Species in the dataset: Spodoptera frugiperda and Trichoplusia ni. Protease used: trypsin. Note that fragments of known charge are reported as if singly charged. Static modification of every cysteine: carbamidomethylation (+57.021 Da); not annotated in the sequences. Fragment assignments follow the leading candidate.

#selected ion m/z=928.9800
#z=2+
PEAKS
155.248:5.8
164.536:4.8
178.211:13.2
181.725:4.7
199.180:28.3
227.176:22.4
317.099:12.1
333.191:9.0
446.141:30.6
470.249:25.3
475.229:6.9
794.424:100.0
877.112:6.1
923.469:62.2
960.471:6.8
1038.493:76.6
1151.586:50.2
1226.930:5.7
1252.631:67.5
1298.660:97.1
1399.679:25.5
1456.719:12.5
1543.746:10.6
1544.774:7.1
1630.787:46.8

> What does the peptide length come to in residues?
Length: 17 residues.

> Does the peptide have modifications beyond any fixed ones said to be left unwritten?
No, there is none to report.

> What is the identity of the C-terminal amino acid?
Arginine [R].

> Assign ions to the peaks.
333.191 y(3)
470.249 y(4)
794.424 y(7)
923.469 y(8)
1038.493 y(9)
1151.586 y(10)
1252.631 y(11)
1399.679 y(12)
1456.719 y(13)
1543.746 y(14)
1630.787 y(15)
227.176 b(2)
199.180 a(2)

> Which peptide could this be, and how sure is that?
LLSSGFTLDEPQVHASR
Conf.: confident

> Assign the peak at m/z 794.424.
The ion observed at m/z 794.424 is y(7). It represents the last 7 residues (PQVHASR), charge 1+.

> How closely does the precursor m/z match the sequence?
Expected m/z 928.9787; deviation +1.4 ppm.

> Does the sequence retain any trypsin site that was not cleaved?
No.